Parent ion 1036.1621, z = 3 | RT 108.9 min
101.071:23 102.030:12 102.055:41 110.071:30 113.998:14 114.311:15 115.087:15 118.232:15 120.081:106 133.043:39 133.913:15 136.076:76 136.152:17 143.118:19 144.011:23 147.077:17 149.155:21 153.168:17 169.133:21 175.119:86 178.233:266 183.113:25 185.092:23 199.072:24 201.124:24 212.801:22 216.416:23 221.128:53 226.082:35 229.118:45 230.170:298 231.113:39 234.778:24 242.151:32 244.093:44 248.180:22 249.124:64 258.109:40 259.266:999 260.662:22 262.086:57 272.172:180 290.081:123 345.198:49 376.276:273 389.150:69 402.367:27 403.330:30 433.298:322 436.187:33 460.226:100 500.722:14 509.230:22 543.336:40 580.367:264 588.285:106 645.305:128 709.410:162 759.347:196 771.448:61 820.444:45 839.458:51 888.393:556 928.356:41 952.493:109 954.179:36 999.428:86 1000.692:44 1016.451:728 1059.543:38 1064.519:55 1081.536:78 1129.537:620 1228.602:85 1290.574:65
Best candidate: [+229.1629]-DDQGNEQLC[+57.0215]EVLFTFENEEFGK[+229.1629]
Estimated confidence: 99%
Calculated monoisotopic mass: 3105.4643 Da; Share of listed intensity explained: 66%; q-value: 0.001; Protein match: UPF0473 protein YrzB (yrzB, O34828); Residues: 12-33; Neutral mass: 3105.464 Da; Termini: one end was not made by the enzyme
Marked peaks: 1016.451 is b7, 1129.537 is b8, 888.393 is b6, 433.298 is y2, 230.170 is whole tag, 376.276 is y1, 580.367 is y3, 759.347 is b5, 709.410 is y4, 645.305 is b4, 290.081 is internal C[+57.0215]E, 952.493 is y6, 588.285 is b3, 120.081 is immonium F, 460.226 is b2, 999.428 is b7-NH3, 1228.602 is y8, 1081.536 is y7, 389.150 is internal C[+57.0215]EV, 249.124 is internal FT, 262.086 is internal C[+57.0215]E-CO, 1064.519 is y7-NH3, 221.128 is internal FT-CO, 345.198 is b1, 820.444 is y5-H2O, 229.118 is internal EV, 244.093 is internal DQ, 102.055 is immonium E, 258.109 is internal EQ, 231.113 is internal FT-H2O, 133.043 is immonium C(cam), 242.151 is internal QL, 201.124 is internal EV-CO, 101.071 is immonium Q

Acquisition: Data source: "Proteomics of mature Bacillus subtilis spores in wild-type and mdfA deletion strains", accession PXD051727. The origin of the sample is Bacillus subtilis PY79. Protein digestion was performed with trypsin. Mass spectrometer used: Orbitrap Fusion.